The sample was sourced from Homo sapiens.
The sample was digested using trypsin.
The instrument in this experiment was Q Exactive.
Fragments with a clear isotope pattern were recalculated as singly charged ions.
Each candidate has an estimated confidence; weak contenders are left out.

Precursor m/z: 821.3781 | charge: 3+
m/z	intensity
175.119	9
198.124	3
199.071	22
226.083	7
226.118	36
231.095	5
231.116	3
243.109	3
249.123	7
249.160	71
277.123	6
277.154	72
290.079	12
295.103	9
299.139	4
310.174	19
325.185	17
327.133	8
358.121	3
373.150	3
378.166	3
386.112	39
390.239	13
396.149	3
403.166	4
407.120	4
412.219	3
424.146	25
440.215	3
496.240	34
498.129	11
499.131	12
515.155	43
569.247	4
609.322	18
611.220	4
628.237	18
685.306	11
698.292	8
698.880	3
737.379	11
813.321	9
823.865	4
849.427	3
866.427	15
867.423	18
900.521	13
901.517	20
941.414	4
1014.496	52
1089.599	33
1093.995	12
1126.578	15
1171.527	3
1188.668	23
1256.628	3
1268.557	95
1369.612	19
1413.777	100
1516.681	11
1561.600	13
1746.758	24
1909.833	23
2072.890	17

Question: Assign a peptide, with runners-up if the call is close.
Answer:
1) YLLYYTEFTPTEKDEYAC(cam)R, 0.99

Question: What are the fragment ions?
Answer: {"175.119": "y1", "569.247": "y4", "698.292": "y5", "813.321": "y6", "941.414": "y7", "1268.557": "y10", "1369.612": "y11", "685.306": "y11²⁺", "1516.681": "y12", "1746.758": "y14", "1909.833": "y15", "2072.890": "y16", "277.154": "b2", "390.239": "b3", "249.160": "a2", "378.166": "int TEF", "440.215": "int LYY"}